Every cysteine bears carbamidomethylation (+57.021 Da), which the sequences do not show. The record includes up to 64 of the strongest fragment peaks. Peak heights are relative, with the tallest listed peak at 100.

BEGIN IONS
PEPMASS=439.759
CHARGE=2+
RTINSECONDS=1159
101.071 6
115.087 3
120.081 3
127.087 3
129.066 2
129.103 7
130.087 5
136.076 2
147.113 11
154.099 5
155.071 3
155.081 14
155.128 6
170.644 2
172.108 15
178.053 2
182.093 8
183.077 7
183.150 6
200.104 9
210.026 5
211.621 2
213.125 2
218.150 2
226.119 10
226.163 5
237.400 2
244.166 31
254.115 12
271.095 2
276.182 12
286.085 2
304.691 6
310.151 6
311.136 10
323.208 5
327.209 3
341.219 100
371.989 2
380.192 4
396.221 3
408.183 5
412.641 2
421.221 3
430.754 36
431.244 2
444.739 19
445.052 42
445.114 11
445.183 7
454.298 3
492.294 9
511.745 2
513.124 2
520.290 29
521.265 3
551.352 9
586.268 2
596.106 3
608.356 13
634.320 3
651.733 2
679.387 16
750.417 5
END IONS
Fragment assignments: {"y1": 147.113, "y2": 244.166, "y3": 341.219, "y4": 454.298, "y5": 551.352, "y5^2": 276.182, "y6^2": 304.691, "b2": 200.104, "y1-H2O": 129.103, "y1-NH3": 130.087, "y3-H2O": 323.208, "b2-H2O": 182.093, "b2-NH3": 183.077, "b3-NH3": 254.115, "b4-H2O": 310.151, "b4-NH3": 311.136, "b5-NH3": 408.183, "b6-H2O": 520.290, "b6-NH3": 521.265, "a1": 101.071, "a2": 172.108, "prec-H2O^2": 430.754, "prec-NH3^2": 431.244, "GP-CO internal": 127.087, "AG internal": 129.066, "GP internal": 155.081, "AGP internal": 226.119}
Top hit: QAAGPLPPK
Confidence in the match: 99%
Runners-up: none
PTMs: none
Chemical formula: C40H67N11O11
Calculated mass: 877.5022 Da
Explained intensity: 64%
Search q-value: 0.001
Protein match: Trehalose-6-phosphate synthase (otsA, Q8XCE7)
Residues: 236-244
Residues the ladder does not order: Q1-A2

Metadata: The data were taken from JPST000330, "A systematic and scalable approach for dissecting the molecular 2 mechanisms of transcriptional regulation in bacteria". Source species: Escherichia coli. Protease used: trypsin. For these measurements the instrument was LTQ Orbitrap Elite and fragmentation was done by HCD.